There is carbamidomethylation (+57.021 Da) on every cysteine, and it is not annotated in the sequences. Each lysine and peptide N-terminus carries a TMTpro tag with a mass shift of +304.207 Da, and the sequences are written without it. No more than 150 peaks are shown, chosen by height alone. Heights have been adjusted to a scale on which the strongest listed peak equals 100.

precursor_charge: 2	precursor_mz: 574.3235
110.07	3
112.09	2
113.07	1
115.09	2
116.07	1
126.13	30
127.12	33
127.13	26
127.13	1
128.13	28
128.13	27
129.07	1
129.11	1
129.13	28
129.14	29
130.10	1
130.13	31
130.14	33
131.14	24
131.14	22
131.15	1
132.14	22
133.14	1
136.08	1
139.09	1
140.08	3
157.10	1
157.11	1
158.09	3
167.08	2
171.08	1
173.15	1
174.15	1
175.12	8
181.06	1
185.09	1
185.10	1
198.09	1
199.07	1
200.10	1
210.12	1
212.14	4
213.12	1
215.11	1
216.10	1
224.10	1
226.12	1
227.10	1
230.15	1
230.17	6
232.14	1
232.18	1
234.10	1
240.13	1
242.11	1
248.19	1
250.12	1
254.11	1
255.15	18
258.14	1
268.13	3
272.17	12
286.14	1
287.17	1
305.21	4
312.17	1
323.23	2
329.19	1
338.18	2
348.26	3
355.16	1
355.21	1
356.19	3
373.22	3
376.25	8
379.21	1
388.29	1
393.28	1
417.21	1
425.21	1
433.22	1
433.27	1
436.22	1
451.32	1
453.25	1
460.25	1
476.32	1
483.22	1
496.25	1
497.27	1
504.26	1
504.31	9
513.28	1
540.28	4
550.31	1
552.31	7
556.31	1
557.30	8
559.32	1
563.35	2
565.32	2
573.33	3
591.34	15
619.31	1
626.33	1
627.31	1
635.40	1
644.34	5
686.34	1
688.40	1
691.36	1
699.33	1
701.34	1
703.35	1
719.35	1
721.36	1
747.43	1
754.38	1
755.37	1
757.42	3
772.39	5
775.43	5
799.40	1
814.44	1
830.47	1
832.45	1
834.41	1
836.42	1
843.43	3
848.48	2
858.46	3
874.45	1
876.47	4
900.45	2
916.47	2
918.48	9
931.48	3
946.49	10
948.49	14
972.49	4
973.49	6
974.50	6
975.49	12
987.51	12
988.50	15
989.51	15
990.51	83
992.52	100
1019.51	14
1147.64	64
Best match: AQSPSTPR
Confidence: 99%
Formula: C42[13C]7H83N13[15N]2O16 | Monoisotopic mass: 1146.6318 Da | Mass error: +0.6 ppm | Intensity explained: 58% | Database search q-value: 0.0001 | Order not shown by the fragments: none
Fragment ions:
112.09 immonium R-NH3
126.13 reporter
127.12 reporter
127.13 reporter
127.13 reporter
128.13 reporter
128.13 reporter
129.11 immonium R
129.13 reporter
129.14 reporter
130.13 reporter
130.14 reporter
131.14 reporter
131.14 reporter
131.15 reporter
132.14 reporter
133.14 reporter
157.11 y1-H2O
158.09 y1-NH3
175.12 y1
255.15 y2-NH3
268.13 int. PST-H2O
272.17 y2
286.14 int. PST
305.21 whole tag
348.26 a1
355.21 y3-H2O
356.19 y3-NH3
373.22 y3
376.25 b1
460.25 y4
476.32 a2
504.31 b2
540.28 y5-NH3
557.30 y5
563.35 a3
565.32 p-H2O++
591.34 b3
626.33 y6-H2O
627.31 y6-NH3
644.34 y6
688.40 b4
747.43 a5
754.38 y7-H2O
755.37 y7-NH3
757.42 b5-H2O
772.39 y7
775.43 b5
848.48 a6
858.46 b6-H2O
876.47 b6
1147.64 p

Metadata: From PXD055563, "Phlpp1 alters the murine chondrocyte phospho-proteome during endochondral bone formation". Derived from Mus musculus. Conditions of this sample: material: chondrocytes; extract: total protein (unenriched); fraction: 07. Peptides were generated by digestion with trypsin. Source instrument: Orbitrap Fusion Lumos.